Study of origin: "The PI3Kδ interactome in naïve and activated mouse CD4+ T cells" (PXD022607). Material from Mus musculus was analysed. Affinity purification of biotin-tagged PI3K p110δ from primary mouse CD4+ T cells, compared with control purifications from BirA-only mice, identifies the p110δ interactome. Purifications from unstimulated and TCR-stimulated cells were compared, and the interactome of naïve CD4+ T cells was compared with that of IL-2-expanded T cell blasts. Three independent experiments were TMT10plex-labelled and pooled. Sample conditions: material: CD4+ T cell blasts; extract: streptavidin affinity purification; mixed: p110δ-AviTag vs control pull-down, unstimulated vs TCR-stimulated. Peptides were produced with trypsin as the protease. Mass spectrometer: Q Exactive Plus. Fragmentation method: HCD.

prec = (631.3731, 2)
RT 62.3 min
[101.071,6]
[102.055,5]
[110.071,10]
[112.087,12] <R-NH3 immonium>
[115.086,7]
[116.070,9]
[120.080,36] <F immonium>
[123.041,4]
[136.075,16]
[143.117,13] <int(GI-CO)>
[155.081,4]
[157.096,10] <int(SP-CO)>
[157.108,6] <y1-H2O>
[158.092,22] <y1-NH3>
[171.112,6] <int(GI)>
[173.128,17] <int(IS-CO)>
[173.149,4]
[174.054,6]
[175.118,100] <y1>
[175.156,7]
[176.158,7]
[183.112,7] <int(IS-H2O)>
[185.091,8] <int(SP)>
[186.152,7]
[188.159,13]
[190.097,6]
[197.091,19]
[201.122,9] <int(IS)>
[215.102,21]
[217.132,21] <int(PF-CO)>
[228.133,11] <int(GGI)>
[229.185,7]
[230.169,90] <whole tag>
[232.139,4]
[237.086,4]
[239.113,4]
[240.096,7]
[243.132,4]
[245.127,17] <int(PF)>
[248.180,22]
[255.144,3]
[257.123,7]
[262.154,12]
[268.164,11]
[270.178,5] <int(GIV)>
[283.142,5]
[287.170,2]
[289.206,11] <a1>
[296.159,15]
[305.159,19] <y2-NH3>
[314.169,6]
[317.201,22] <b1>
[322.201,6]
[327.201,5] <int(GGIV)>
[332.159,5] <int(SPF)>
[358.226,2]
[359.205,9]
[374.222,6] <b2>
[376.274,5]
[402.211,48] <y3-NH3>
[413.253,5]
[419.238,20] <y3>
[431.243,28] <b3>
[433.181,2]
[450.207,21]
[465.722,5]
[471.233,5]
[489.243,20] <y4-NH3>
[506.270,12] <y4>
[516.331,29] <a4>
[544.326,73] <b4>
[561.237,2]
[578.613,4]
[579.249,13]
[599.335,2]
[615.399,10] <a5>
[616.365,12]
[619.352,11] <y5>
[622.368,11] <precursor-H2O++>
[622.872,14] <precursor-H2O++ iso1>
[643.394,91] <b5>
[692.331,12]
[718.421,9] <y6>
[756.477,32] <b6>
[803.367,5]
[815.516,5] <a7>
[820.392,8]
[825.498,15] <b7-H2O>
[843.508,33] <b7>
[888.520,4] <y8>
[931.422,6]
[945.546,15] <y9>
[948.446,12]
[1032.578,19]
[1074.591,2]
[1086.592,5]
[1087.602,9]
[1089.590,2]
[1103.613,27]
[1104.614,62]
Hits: {"(tmt)-SGGIVISPFR": "very strong"}
Molecular formula: C55[13C]4H97N14[15N]O15
Mass error: -6.1 ppm
Explained intensity: 64%
Cleavages seen: 8 of 9
From protein: Coiled-coil domain-containing protein 6 (Ccdc6, D3YZP9)